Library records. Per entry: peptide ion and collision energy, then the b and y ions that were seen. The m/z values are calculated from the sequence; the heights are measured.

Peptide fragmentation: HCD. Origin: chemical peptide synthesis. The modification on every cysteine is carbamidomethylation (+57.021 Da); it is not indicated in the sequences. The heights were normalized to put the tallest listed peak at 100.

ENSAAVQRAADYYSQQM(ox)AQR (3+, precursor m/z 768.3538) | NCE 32
175.119 | 31 y1
244.093 | 36 b2
303.178 | 15 y2
325.158 | 4 y5++
331.125 | 15 b3
374.215 | 28 y3
402.162 | 4 b4
432.703 | 12 y7++
473.199 | 4 b5
514.235 | 11 y8++
521.250 | 38 y4
557.268 | 4 b11++
638.799 | 3 b12++
649.309 | 53 y5
777.367 | 42 y6
802.368 | 16 y13++
864.399 | 100 y7
866.397 | 49 y14++
915.931 | 47 y15++
951.450 | 66 y16++
986.968 | 36 y17++
998.501 | 51 b10
1027.463 | 28 y8
1030.484 | 50 y18++
1113.528 | 28 b11
1190.526 | 18 y9
1276.592 | 16 b12
1305.553 | 5 y10

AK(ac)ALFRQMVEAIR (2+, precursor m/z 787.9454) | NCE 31
175.119 | 100 y1
242.150 | 63 b2
313.187 | 78 b3
359.240 | 76 y3
426.271 | 13 b4
494.773 | 12 b8++
644.348 | 12 b11++
718.392 | 7 y6
729.441 | 9 b6
846.450 | 40 y7
988.540 | 12 b8
1087.608 | 12 b9
1216.651 | 88 b10
1287.688 | 49 b11
1400.772 | 51 b12

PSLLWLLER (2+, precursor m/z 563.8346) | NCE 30
175.119 | 10 y1
185.092 | 33 b2
298.176 | 46 b3
304.162 | 9 y2
411.260 | 19 b4
417.246 | 17 y3
530.330 | 33 y4
597.340 | 7 b5
710.424 | 5 b6
716.409 | 100 y5
829.493 | 58 y6
942.577 | 48 y7
1029.609 | 63 y8

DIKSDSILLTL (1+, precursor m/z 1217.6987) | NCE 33
229.118 | 12 b2
233.150 | 8 y2
346.234 | 3 y3
357.213 | 30 b3
444.245 | 70 b4
459.318 | 3 y4
559.272 | 93 b5
646.304 | 60 b6
759.388 | 100 b7
872.472 | 92 b8
985.556 | 62 b9
989.588 | 11 y9
1086.604 | 27 b10
1102.672 | 5 y10

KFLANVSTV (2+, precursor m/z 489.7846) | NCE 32
118.086 | 69 y1
219.134 | 100 y2
276.171 | 9 b2
287.671 | 3 b5++
306.166 | 10 y3
337.205 | 2 b6++
380.721 | 3 b7++
389.255 | 25 b3
460.292 | 25 b4
574.335 | 59 b5
673.403 | 61 b6
760.435 | 32 b7
861.483 | 22 b8

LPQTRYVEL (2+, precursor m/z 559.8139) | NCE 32
132.102 | 18 y1
211.144 | 8 b2
261.145 | 5 y2
339.203 | 2 b3
380.211 | 3 b6++
429.745 | 2 b7++
494.267 | 25 b8++
503.272 | 100 y8++
596.352 | 4 b5
679.377 | 6 y5
759.415 | 9 b6
780.425 | 45 y6
858.483 | 13 b7
908.484 | 71 y7
987.526 | 12 b8
1005.536 | 46 y8

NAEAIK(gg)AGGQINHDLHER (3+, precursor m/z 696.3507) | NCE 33
175.119 | 26 y1
186.087 | 60 b2
304.162 | 8 y2
315.130 | 39 b3
386.167 | 29 b4
403.699 | 6 y6++
441.220 | 11 y3
460.720 | 8 y7++
517.262 | 13 y8++
554.305 | 33 y4
581.292 | 7 y9++
609.802 | 19 y10++
638.313 | 60 y11++
669.331 | 33 y5
673.832 | 72 y12++
794.901 | 100 y13++
806.390 | 41 y6
851.443 | 37 y14++
886.961 | 50 y15++
920.433 | 94 y7
951.482 | 23 y16++
1033.517 | 43 y8
1218.597 | 8 y10
1275.619 | 24 y11
1346.656 | 33 y12